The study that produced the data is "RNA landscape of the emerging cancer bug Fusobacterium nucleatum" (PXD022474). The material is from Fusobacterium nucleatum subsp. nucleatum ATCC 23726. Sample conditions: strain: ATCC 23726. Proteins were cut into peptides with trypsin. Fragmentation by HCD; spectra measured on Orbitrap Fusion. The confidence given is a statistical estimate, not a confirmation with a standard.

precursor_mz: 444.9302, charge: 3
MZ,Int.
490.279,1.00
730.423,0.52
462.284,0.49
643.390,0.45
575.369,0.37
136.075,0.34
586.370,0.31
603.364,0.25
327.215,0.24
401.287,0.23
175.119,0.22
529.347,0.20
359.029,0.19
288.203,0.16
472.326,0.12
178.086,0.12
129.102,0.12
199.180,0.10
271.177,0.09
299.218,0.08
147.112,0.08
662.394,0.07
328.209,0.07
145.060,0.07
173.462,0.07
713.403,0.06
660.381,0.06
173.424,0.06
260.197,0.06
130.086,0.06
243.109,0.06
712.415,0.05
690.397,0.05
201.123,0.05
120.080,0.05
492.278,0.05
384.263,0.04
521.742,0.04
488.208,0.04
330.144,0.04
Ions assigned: 136.075 [Imm-Y], 145.060 [internal-SG], 175.119 [y1], 201.123 [internal-IS], 243.109 [internal-GGGA], 271.177 [y2-NH3], 288.203 [y2], 299.218 [a3], 327.215 [b3], 384.263 [y3-NH3], 401.287 [y3], 462.284 [a4], 472.326 [y4], 490.279 [b4], 529.347 [y5], 575.369 [a5], 586.370 [y6], 603.364 [b5], 643.390 [y7], 690.397 [b6], 712.415 [y8-H2O], 713.403 [y8-NH3], 730.423 [y8]
Proposed peptides:
1. RGIYISGGGALLR 99%
Mods: none | Mass error: +1.1 ppm | Bonds covered: 10 of 12 | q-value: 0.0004 | Species: Fusobacterium nucleatum | Order not shown by the fragments: R1-I3